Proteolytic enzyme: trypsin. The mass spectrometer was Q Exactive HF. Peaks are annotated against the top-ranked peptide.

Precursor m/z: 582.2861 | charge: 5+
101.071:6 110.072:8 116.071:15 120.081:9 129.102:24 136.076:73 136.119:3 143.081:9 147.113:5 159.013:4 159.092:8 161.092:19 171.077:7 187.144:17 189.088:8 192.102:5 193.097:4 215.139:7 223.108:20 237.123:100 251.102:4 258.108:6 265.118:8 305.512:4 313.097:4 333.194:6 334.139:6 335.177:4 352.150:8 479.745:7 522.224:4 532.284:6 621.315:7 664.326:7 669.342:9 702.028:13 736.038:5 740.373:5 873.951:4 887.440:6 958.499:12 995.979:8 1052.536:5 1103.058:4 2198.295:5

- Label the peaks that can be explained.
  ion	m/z
y1	147.113
y2	333.194
y4	532.284
y5	669.342
y5 2+	335.177
y6	740.373
y7	887.440
y8	958.499
y8 2+	479.745
y14 2+	873.951
y15 3+	621.315
y16 2+	995.979
y16 3+	664.326
y17 2+	1052.536
y17 3+	702.028
y18 2+	1103.058
b2	265.118
b3	352.150
y1-H2O	129.102
b3-H2O	334.139
b5-H2O	522.224
a2	237.123
int ST-CO	161.092
int ST-H2O	171.077
int TL-CO	187.144
int ST	189.088
int TL	215.139
int YS-CO	223.108
int YS	251.102
Imm-Q	101.071
Imm-H	110.072
Imm-F	120.081
Imm-Y	136.076
Imm-W	159.092

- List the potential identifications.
  TYSTSYTLEDLDREFKAFAHAQWK
Chance of being right: 99%

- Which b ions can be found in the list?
  b2 and b3.

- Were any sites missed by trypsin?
  Missed cleavage count: 2; located after R13 and K16.

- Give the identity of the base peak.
  m/z 237.123 is a2: the first 2 residues (TY), charge 1+, minus CO.